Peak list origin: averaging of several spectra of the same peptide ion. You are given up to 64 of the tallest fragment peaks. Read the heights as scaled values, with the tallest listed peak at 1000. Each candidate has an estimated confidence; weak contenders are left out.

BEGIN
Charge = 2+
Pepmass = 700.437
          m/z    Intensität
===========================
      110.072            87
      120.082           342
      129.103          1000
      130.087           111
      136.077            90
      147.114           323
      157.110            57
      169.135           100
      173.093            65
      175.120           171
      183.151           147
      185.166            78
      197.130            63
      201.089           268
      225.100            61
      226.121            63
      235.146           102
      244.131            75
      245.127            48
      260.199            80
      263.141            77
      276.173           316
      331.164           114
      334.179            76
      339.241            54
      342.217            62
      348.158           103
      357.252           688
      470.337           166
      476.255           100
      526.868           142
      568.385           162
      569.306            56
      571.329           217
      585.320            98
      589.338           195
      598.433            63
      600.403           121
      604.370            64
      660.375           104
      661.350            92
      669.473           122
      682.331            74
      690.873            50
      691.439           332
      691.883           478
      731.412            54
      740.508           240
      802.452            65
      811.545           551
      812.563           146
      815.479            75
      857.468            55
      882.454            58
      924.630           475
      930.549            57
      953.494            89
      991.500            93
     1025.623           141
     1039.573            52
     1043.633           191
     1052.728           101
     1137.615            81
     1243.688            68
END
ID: EAFKLAAAKLPIK
P(correct): 0.99
Other possibilities: none found
Modifications: none
Calculated monoisotopic mass: 1398.8599 Da
Bonds covered: 11 of 12
Source protein: Large ribosomal subunit protein uL16 (rplP, P0ADY7)
Residues: 115-127
Labelled peaks:
- y(1) +K, 147.114
- y(2) +I, 260.199
- y(3) +P, 357.252
- y(4) +L, 470.337
- y(5) +K, 598.433
- y(6) +A, 669.473
- y(7) +A, 740.508
- y(8) +A, 811.545
- y(9) +L, 924.630
- y(10) +K, 1052.728
- y(10) 2+, 526.868
- y(11) 2+ +F, 600.403
- b(2) +EA, 201.089
- b(3) +F, 348.158
- b(4) +K, 476.255
- b(5) +L, 589.338
- b(6) +A, 660.375
- b(7) +A, 731.412
- b(8) +A, 802.452
- b(9) +K, 930.549
- b(10) +L, 1043.633
- y(1)-H2O, 129.103
- y(1)-NH3, 130.087
- y(3)-H2O, 339.241
- b(5)-H2O, 571.329
- b(10)-H2O, 1025.623
- a(2), 173.093
- p-H2O 2+, 691.439
- int(FK), 276.173
- int(AAAK), 342.217
- imm(F), 120.082

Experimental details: organism=Escherichia coli. Fragmentation method: HCD.